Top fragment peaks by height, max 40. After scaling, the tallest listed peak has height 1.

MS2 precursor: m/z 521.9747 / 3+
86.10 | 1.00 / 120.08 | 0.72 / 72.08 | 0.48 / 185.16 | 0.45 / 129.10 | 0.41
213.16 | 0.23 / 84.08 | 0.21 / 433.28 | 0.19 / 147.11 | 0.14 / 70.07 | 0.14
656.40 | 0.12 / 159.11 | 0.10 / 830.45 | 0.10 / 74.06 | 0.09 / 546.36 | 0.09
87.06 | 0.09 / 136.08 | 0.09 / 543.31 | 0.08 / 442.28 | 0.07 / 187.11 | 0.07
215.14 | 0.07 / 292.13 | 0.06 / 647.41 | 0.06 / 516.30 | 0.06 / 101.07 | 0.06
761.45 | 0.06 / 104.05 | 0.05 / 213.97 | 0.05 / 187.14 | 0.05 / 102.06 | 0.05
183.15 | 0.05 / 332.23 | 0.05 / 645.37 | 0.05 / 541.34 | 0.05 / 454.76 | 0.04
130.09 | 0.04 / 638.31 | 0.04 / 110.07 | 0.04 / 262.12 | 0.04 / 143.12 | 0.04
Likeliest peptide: KVVDTLFNTITGKK
Conf.: firm
Modified residues: none | Chemical formula: C71H122N18O21 | Monoisotopic mass: 1562.9032 Da | Explained intensity: 69% | From protein: UDP-glucose 6-dehydrogenase (CNAG_04969, J9VR87) | Residues: 319-332 | Taxon: Cryptococcus neoformans | Measured neutral mass: 1562.902 Da | Residues whose order the peaks leave open: K1-T5, G12-K13
Fragment ions:
* 72.08 = imm. V
* 74.06 = y1++
* 84.08 = imm. K-NH3
* 86.10 = imm. L/I
* 87.06 = imm. N
* 120.08 = imm. F
* 129.10 = y1-H2O
* 130.09 = y1-NH3
* 147.11 = y1
* 187.14 = int. TL-CO
* 215.14 = int. TL
* 262.12 = int. FN
* 332.23 = y3
* 433.28 = y4
* 454.76 = y8++
* 516.30 = precursor-NH3+++
* 543.31 = b5
* 546.36 = y5
* 647.41 = y6
* 656.40 = b6
* 761.45 = y7

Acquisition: The sample comes from Cryptococcus neoformans VNI. Recorded for this sample: strain: clinical isolate 2807 (VNI); material: cytoplasmic protein extract of yeast cells; medium: minimal medium. The sample was digested using trypsin. Tandem mass spectra were obtained on Q Exactive HF.